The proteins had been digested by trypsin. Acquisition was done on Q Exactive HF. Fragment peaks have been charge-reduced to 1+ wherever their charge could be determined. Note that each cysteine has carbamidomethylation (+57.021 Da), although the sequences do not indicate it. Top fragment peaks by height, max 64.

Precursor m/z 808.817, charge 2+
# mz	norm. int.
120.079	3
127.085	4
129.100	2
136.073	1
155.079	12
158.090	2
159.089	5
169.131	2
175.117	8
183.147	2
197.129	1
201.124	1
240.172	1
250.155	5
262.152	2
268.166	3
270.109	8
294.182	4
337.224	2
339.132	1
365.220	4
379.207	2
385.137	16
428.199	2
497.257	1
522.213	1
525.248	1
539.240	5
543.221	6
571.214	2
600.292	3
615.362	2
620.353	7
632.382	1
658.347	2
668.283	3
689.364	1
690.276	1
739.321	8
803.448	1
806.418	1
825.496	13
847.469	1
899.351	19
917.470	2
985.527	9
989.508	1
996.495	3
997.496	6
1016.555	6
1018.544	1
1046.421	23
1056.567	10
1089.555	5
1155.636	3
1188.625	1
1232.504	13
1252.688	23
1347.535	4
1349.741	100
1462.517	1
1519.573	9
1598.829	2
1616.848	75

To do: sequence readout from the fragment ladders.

For precursor m/z 808.817 and charge 2+: neutral mass 1615.619 Da.

Reading from the C-terminal end, the y series starts at water plus a proton (19.018):
y1 175.117: +156.099 = R
y3 379.207: +204.090 = a gap consistent with F + G
y4 539.240: +160.033 = C(+57.02)
y5 668.283: +129.043 = E
y6 739.321: +71.038 = A
y7 899.351: +160.030 = C(+57.02)
y8 1046.421: +147.070 = F
y9 1232.504: +186.083 = W
y10 1347.535: +115.031 = D
y12 1519.573: +172.038 = a gap consistent with D + G
MH+ minus the last y ion: 97.05 = P

b ions in order from the N-terminus, measured from a proton (1.007):
b2 155.079: +154.072 = a gap consistent with G + P
b3 270.109: +115.030 = D
b4 385.137: +115.028 = D
b5 571.214: +186.077 = W

Given the precursor mass, the b ion at 155.079 and the y ion at 1519.573 break bonds that are 57.02 apart: G

Partial sequence: PGDDWFCAEC{204.090}R.

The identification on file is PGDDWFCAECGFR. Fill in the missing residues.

204.090 Da is GF, whose residues add up to 204.090.
The whole peptide comes to 1615.618 Da, against 1615.619 measured.

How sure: 0.99
Matched peaks: imm(F) (120.079) | a2 (127.085) | b2 (155.079) | y1-17 (158.090) | imm(W) (159.089) | y1 (175.117) | b3 (270.109) | y3 (379.207) | b4 (385.137) | y4-17 (522.213) | y4 (539.240) | a5 (543.221) | b5 (571.214) | y5 (668.283) | y6 (739.321) | y7 (899.351) | y8 (1046.421) | y9 (1232.504) | y10 (1347.535) | y12 (1519.573)